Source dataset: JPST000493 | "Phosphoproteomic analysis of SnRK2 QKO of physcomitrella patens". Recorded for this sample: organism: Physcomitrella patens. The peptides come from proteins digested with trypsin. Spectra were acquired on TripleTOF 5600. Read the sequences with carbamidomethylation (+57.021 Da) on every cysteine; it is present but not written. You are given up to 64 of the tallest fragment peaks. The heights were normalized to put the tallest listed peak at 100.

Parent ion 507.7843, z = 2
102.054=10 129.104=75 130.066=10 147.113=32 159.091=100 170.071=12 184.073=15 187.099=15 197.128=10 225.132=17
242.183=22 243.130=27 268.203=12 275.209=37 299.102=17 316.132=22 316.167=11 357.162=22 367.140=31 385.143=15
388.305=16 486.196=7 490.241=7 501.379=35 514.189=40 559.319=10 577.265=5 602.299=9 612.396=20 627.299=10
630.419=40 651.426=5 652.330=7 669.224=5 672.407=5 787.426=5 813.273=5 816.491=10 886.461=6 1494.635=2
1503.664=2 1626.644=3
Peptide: [-17.0265]-QSWEILKK
ID confidence: 99%
Formula: C48H75N11O13
Mass error: -0.5 ppm
Matched intensity: 63%
Measured neutral mass: 1013.554 Da
Residues whose order the peaks leave open: Q1-S2
Identified fragments: 102.054 imm E, 129.104 y(1)-H2O, 147.113 y(1), 159.091 imm W, 275.209 y(2), 316.132 internal WE, 357.162 a(3), 367.140 b(3)-H2O, 486.196 a(4), 501.379 y(4), 514.189 b(4), 612.396 y(5)-H2O, 630.419 y(5), 816.491 y(6)